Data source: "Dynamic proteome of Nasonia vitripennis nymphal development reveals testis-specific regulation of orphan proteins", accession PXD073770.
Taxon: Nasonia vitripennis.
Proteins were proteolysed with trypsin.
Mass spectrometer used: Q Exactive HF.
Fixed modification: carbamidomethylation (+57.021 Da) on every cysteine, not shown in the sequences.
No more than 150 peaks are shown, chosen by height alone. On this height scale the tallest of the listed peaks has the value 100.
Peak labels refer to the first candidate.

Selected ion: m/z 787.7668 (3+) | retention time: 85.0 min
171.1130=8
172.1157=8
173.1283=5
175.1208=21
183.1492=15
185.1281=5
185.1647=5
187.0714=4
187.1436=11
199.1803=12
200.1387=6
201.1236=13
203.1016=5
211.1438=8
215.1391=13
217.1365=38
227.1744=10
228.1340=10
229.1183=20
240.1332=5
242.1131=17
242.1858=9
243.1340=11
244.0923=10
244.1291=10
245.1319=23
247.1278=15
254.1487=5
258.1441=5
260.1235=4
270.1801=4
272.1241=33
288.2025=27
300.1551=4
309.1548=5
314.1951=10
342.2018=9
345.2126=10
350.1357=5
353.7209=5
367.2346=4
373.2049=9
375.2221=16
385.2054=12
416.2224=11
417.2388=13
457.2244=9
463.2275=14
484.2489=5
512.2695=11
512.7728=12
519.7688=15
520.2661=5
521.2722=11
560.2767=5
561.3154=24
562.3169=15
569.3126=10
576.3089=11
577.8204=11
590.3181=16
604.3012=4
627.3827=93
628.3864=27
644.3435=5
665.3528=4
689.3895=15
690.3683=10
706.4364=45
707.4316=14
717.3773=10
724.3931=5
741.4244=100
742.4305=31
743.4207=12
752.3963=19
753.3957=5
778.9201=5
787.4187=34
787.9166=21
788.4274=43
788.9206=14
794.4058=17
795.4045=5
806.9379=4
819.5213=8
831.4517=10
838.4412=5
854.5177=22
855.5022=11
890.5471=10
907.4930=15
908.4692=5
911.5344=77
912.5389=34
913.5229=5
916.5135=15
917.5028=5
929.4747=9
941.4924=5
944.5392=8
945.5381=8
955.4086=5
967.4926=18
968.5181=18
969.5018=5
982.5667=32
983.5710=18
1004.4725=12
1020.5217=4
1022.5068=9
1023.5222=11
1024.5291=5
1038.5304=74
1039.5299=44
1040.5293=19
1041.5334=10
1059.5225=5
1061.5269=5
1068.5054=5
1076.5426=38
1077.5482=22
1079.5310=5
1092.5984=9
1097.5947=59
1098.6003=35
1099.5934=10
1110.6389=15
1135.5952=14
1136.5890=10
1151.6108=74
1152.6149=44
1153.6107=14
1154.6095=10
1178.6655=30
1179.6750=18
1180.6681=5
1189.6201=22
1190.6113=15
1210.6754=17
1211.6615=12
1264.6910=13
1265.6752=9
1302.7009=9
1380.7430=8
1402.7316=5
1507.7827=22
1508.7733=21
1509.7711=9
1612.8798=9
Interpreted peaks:
175.1208 → y1 +R
288.2025 → y2 +I
627.3827 → y5 +PLE
314.1951 → y5(2+)
741.4244 → y6 +N
854.5177 → y7 +I
911.5344 → y8 +G
982.5667 → y9 +A
1097.5947 → y10 +D
1210.6754 → y11 +I
245.1319 → b2 +ML
838.4412 → b7
967.4926 → b8 +E
484.2489 → b8(2+)
1038.5304 → b9 +A
519.7688 → b9(2+)
1151.6108 → b10 +I
576.3089 → b10(2+)
1264.6910 → b11 +I
690.3683 → b12(2+) +D
1507.7827 → b14 +AG
724.3931 → y6-17
689.3895 → y13-17(2+)
1020.5217 → b9-18
217.1365 → a2
171.1130 → internal GI
183.1492 → internal PL-28
185.1281 → internal AI
187.0714 → internal DA
187.1436 → internal LT-28
199.1803 → internal LL-28
200.1387 → internal IN-28
201.1236 → internal ID-28
211.1438 → internal PL
215.1391 → internal LT
227.1744 → internal LL
228.1340 → internal IN
229.1183 → internal ID
243.1340 → internal LE
244.0923 → internal DAG
300.1551 → internal IDA
342.2018 → internal IID
520.2661 → b9(2+)+i
628.3864 → y5+i
742.4305 → y6+i
912.5389 → y8+i
983.5710 → y9+i
1039.5299 → b9+i
1040.5293 → b9+2i
1041.5334 → b9+3i
1098.6003 → y10+i
1152.6149 → b10+i
1153.6107 → b10+2i
1154.6095 → b10+3i
1508.7733 → b14+i
1509.7711 → b14+2i
Proposed peptide: MLLELTHEAIIDAGINPLEIR, 99%
Modifications: none | Chemical formula: C105H177N27O32S | Monoisotopic mass: 2360.2774 Da | Precursor mass error: +0.5 ppm | Backbone bonds with an ion: 13 of 20 | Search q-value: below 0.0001 | Taxon: Nasonia vitripennis | Residues whose order the peaks leave open: M1-L2, L3-H7, P17-E19